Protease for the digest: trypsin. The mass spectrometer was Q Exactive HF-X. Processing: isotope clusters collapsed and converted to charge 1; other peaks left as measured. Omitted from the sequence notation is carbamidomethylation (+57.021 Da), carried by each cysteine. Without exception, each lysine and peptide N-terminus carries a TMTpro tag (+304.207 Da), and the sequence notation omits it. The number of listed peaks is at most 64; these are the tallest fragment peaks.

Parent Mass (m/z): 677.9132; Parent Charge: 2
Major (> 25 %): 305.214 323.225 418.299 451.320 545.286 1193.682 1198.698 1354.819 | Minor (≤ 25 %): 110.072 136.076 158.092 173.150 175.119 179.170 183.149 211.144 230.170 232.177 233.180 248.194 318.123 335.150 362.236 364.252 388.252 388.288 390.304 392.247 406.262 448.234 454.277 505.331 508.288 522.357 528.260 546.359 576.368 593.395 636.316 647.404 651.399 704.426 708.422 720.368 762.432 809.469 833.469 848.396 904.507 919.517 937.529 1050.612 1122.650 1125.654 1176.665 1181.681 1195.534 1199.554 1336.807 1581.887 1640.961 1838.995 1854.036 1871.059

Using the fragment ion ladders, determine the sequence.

The neutral mass is 1353.812 Da for the 2+ precursor at m/z 677.9132.

y series, read from the C-terminus, beginning at water plus a proton (19.018):
y1 451.320: +432.302 = K(+304.21)
y2 522.357: +71.037 = A
y3 593.395: +71.038 = A
y4 708.422: +115.027 = D
y5 809.469: +101.047 = T
y6 937.529: +128.060 = Q
Delta (MH+ - last y): 417.29 = L/I with the terminal +304.21

We read the b series from the N-terminus, starting from a proton (1.007):
b1 418.299: +417.292 = L/I with the terminal +304.21
b2 546.359: +128.060 = Q
b3 647.404: +101.045 = T
b4 762.432: +115.028 = D
b5 833.469: +71.037 = A
b6 904.507: +71.038 = A
(MH+ - H2O) less the final b ion: 432.30 = K(+304.21)

The matched peptide is IQTDAAK, calculated mass 1353.811 Da. The mass differences alone cannot distinguish L from I.

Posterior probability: 99%
Marked peaks:
- tag ion, 305.214
- a1, 390.304
- b1, 418.299
- y1, 451.320
- y2-NH3, 505.331
- y2, 522.357
- b2, 546.359
- y3-NH3, 576.368
- y3, 593.395
- b3, 647.404
- y4, 708.422
- b4, 762.432
- y5, 809.469
- b5, 833.469
- b6, 904.507
- y6-H2O, 919.517
- y6, 937.529
- p, 1354.819